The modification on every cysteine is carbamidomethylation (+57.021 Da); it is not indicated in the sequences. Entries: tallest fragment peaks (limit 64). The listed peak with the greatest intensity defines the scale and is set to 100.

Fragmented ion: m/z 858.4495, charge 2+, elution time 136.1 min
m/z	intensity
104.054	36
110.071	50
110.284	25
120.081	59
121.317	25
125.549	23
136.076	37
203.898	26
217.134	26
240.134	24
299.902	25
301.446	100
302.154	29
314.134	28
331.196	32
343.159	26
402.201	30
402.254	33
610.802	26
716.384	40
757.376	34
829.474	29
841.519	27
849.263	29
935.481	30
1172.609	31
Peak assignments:
331.20 y3 +PSK
716.38 y7
829.47 y8 +L
1172.61 y11 +DDL
302.15 b3 +LGM
104.05 imm M
Best match: LGMLEDDLLALNSPSK (confidence 90%)
Formula: C74H126N18O26S
Precursor error: +1.9 ppm
Share of listed intensity explained: 22%
Neutral mass: 1714.884 Da
Order taken from the database: L1-M3, L4-E5, D6-L8, A10-S13, P14-K16

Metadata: The sample was obtained from Sus scrofa domesticus. Proteolysis: trypsin. The peptide ions were fragmented by HCD; the mass spectrometer was Q Exactive HF.